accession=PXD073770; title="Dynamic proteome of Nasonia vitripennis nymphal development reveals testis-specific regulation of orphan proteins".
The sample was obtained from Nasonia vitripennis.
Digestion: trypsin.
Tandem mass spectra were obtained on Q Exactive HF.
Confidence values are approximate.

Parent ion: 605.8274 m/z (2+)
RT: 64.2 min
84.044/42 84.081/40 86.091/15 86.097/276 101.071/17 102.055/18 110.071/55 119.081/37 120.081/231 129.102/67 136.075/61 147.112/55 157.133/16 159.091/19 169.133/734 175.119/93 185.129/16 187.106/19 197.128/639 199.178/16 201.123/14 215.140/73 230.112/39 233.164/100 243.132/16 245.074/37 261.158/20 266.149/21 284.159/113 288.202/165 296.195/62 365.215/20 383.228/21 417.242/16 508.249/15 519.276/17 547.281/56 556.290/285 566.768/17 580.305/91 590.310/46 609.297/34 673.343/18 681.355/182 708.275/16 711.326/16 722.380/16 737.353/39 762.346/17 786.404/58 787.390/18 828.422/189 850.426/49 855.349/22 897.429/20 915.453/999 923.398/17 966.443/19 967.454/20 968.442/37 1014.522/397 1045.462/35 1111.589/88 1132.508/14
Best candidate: VPVSFTYELR (near certain)
Chemical formula: C57H87N13O16; Calculated monoisotopic mass: 1209.6394 Da; Precursor error: +0.7 ppm; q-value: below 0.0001; Precursor neutral mass: 1209.640 Da
Peak annotations: 84.044 is imm E-18; 86.097 is imm L/I; 102.055 is imm E; 120.081 is imm F; 136.075 is imm Y; 169.133 is a2; 175.119 is y1; 187.106 is internal VS; 197.128 is b2; 215.140 is internal EL-28; 243.132 is internal EL; 266.149 is internal PVS-18; 284.159 is internal PVS; 288.202 is y2; 296.195 is b3; 365.215 is b4-18; 383.228 is b4; 417.242 is y3; 547.281 is y9-18^2; 556.290 is y9^2; 580.305 is y4; 681.355 is y5; 828.422 is y6; 915.453 is y7; 1014.522 is y8
Another precursor seems to contribute: GHQGPC[+57.0215]AFLIM[+15.9949]ASGLDK [z=3] - 147.112 is y1; 519.276 is y5; 590.310 is y6; 737.353 is y7; 850.426 is y8; 855.349 is b8; 968.442 is b9